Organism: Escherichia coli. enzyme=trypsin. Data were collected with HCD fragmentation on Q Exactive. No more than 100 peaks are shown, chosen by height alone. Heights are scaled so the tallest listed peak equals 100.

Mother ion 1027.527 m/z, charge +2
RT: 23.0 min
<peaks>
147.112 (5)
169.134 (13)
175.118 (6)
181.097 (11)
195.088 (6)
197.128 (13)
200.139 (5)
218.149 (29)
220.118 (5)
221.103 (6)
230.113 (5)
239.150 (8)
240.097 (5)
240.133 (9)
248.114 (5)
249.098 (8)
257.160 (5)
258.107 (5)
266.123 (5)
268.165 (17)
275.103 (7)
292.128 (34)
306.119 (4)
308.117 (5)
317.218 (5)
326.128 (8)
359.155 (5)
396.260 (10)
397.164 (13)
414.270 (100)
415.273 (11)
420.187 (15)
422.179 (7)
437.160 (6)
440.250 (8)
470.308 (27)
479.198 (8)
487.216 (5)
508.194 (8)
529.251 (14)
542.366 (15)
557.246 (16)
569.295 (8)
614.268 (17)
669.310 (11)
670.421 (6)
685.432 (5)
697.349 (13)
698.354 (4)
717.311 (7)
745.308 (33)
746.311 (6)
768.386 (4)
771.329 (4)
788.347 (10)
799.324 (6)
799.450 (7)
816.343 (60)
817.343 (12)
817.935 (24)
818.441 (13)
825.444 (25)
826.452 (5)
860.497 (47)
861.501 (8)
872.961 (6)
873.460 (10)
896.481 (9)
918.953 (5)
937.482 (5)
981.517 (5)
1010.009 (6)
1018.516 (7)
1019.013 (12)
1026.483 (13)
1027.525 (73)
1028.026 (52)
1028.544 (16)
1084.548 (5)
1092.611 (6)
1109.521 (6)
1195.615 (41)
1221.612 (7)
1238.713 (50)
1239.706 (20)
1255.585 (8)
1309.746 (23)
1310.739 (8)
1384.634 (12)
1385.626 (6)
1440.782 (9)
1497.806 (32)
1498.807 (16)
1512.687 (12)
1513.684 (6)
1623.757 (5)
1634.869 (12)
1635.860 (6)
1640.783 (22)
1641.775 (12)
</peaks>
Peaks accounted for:
y1 147.112
internal PV-28 169.134
internal HG 195.088
internal PV 197.128
y2-18 200.139
y2 218.149
internal TQ 230.113
internal QE-18 240.097
internal QK 257.160
internal QE 258.107
internal QH 266.123
internal PVA 268.165
b2-17 275.103
b2 292.128
y3 317.218
internal HGM 326.128
internal TQE 359.155
y4-18 396.260
internal HGMA 397.164
y4 414.270
y4+i 415.273
b3 420.187
internal PLTQ 440.250
internal TQEQ 487.216
a4 529.251
y5 542.366
b4 557.246
internal PLTQE 569.295
b5 614.268
y6 670.421
internal PLTQEQ 697.349
internal PLTQEQ+i 698.354
a6 717.311
b6 745.308
b6+i 746.311
a7 788.347
b7-17 799.324
b7 816.343
b7+i 817.343
y15^2 817.935
y15^2+i 818.441
y16-18^2 872.961
y16-17^2 873.460
b16^2 918.953
y17-17^2 937.482
precursor-18^2 1018.516
precursor-17^2 1019.013
precursor^2 1027.525
precursor^2+i 1028.026
b10-18 1109.521
y11 1238.713
y11+i 1239.706
b11 1255.585
y12 1309.746
y12+i 1310.739
b12 1384.634
b12+i 1385.626
y13 1440.782
y14 1497.806
y14+i 1498.807
b13 1512.687
b13+i 1513.684
b14-17 1623.757
y15 1634.869
y15+i 1635.860
b14 1640.783
b14+i 1641.775
Rank 1: YQQHGMAPLTQEQKPVAK [near certain, 99%]
Modified residues: none; Monoisotopic mass: 2053.0415 Da; Share of listed intensity explained: 75%; Backbone bonds with an ion: 13 of 17; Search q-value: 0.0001; Protein: Cell division protein FtsZ (ftsZ, P0A9A8); Organism: Escherichia coli